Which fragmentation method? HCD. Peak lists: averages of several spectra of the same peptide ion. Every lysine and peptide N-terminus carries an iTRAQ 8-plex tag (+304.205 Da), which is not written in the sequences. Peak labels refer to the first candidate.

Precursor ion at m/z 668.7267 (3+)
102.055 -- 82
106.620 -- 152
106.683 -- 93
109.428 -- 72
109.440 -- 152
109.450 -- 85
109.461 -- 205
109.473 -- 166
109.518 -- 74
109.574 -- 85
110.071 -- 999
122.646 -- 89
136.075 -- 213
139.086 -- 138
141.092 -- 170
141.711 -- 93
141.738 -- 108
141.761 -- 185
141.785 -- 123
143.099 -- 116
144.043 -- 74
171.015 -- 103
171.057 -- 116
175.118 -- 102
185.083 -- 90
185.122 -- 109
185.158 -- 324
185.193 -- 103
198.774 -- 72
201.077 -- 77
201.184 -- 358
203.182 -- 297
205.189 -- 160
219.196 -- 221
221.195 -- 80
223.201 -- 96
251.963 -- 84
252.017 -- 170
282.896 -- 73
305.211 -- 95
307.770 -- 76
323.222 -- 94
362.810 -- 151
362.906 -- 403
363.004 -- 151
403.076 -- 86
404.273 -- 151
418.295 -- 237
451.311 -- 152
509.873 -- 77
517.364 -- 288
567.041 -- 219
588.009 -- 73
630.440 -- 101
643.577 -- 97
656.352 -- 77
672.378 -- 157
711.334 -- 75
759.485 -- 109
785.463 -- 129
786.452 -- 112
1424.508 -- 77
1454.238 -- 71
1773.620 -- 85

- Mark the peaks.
  102.055: Imm-E | 110.071: Imm-H | 175.118: y1 | 305.211: tag ion | 418.295: b1 | 517.364: b2 | 630.440: b3 | 672.378: y6 | 759.485: b4 | 785.463: y7

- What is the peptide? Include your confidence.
  LVLEVSHHLGQNVVR [0.99]

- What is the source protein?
  ATP synthase subunit beta-1, mitochondrial (At5g08670, P83483), residues 120 to 134 (shared; other genes: 2).